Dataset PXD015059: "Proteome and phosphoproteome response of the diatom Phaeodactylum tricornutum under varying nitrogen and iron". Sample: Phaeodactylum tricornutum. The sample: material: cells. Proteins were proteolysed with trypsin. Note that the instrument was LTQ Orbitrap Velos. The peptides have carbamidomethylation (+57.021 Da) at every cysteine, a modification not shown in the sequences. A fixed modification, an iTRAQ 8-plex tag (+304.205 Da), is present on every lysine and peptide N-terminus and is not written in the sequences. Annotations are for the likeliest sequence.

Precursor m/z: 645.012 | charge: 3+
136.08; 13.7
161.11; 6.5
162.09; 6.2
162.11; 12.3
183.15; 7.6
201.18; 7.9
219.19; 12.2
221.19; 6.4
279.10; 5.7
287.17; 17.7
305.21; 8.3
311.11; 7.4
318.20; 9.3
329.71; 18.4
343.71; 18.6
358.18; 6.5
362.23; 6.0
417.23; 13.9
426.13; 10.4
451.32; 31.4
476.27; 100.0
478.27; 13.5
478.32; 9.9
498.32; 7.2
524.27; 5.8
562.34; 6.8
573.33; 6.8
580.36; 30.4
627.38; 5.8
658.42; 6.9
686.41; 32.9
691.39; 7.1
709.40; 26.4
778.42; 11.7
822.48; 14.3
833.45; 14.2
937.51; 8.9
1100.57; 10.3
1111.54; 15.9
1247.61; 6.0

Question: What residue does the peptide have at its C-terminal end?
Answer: Lysine [K].

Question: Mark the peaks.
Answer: [(451.32, "y1 +K"), (580.36, "y2 +E"), (709.40, "y3 +E"), (822.48, "y4 +L"), (937.51, "y5 +D"), (1100.57, "y6 +Y"), (1247.61, "y7 +M[Oxidation]"), (362.23, "b1 +G"), (476.27, "b2 +N"), (573.33, "b3 +P"), (686.41, "b4 +I"), (833.45, "b5 +M[Oxidation]"), (1111.54, "b7 +YD"), (562.34, "y2-18"), (691.39, "y3-18"), (658.42, "a4"), (279.10, "int. YD"), (311.11, "int. M[Oxidation]Y"), (426.13, "int. M[Oxidation]YD"), (136.08, "Imm-Y"), (305.21, "whole tag")]

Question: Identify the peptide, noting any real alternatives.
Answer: GNPIM[Oxidation]YDLEEK
Estimated confidence: 99%

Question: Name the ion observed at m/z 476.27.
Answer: m/z 476.27 is labelled b2, which refers to the first 2 residues (GN), charge 1+.

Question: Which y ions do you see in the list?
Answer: y1, y2, y3, y4, y5, y6 and y7.

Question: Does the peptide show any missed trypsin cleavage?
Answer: None.

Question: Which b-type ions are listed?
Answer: b1, b2, b3, b4, b5 and b7.